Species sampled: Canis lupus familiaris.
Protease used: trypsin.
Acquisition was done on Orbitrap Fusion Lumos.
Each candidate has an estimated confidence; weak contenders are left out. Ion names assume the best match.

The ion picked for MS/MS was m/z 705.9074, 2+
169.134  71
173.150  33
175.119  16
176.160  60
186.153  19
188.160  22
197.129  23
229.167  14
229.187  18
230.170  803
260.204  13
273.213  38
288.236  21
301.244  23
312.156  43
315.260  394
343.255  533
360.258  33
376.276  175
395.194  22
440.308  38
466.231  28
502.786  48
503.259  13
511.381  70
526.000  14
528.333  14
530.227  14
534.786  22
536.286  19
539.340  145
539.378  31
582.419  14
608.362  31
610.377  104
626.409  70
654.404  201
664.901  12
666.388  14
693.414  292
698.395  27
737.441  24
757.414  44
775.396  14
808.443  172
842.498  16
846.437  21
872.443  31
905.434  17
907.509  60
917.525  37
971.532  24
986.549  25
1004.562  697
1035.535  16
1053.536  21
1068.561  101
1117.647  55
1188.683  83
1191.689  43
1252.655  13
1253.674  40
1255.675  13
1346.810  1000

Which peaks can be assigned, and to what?
  230.170 cleaved tag
  1004.562 y7-CH4SO
  343.255 b1
  315.260 a1
  693.414 y4-CH4SO
  654.404 b4
  376.276 y1
  808.443 y5-CH4SO
  539.340 y2
  610.377 y3
  1068.561 y7
  626.409 a4
  511.381 a3
  907.509 y6-CH4SO
  502.786 y7-CH4SO^2
  757.414 y4
  312.156 PVD internal
  440.308 b2
  539.378 b3
  872.443 y5
  737.441 b5-CH4SO
  534.786 y7^2
  1035.535 b7
  530.227 PVDM[+15.9949]A internal

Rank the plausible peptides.
[+229.1629]-LPVDM[+15.9949]AYK[+229.1629] (0.99)

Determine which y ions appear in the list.
y1, y2, y3, y4, y5 and y7.

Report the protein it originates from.
Desmoplakin (DSP, A0A8I3P212), residues 2389 to 2396; it is shared, with other genes numbering 1.